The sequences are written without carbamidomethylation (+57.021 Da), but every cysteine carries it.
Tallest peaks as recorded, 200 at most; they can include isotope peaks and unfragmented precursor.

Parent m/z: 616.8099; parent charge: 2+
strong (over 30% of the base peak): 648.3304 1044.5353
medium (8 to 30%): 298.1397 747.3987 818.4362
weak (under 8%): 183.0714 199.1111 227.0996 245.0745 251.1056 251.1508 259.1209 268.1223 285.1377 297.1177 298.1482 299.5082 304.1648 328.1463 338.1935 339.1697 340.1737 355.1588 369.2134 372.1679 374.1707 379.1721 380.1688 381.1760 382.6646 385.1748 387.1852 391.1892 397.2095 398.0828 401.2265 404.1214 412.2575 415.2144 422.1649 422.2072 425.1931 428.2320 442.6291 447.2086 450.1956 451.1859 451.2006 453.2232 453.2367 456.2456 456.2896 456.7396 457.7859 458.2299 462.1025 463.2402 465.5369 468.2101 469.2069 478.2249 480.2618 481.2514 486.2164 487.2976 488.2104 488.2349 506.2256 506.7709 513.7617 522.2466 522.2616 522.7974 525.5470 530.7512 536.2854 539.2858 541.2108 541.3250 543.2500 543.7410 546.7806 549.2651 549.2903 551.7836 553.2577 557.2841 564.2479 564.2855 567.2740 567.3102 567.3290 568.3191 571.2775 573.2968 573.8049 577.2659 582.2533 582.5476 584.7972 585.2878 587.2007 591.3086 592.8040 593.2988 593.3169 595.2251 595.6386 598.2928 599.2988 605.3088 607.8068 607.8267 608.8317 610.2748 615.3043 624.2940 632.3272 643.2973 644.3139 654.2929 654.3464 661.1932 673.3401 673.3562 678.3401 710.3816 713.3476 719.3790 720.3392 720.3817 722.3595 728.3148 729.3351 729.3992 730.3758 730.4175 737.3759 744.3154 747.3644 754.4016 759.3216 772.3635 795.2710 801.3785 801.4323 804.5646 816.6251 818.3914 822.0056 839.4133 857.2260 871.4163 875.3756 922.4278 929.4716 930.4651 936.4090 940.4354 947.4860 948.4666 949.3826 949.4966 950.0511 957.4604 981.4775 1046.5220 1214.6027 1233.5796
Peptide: STPEAVGLSSER [0.99]
Mods: none
Theoretical neutral mass: 1231.6044 Da
Precursor error: +0.7 ppm
Share of listed intensity explained: 68%
From protein: Beta-lactamase family protein (CCNA_03294, A0A0H3CB89)
Measured neutral mass: 1231.605 Da
Explained peaks: internal-PEA 298.1397, y2 304.1648, y3-NH3 374.1707, y3 391.1892, internal-PEAV 397.2095, b5-H2O 468.2101, y4 478.2249, b5 486.2164, y10-H2O²⁺ 513.7617, y11-H2O²⁺ 564.2855, b6-H2O 567.2740, internal-PEAVGL 567.3102, y11²⁺ 573.2968, b6 585.2878, y5 591.3086, parent-H2O²⁺ 607.8068, b7-H2O 624.2940, y6 648.3304, y7-NH3 730.3758, b8-H2O 737.3759, y7 747.3987, y8 818.4362, y9 947.4860, y10 1044.5353

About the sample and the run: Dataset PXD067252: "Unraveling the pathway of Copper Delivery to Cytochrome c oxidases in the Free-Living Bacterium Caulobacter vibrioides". Derived from Caulobacter vibrioides NA1000. Sample conditions: strain: NA1000; material: whole cells. The proteins underwent trypsin digestion. MS used: timsTOF Pro.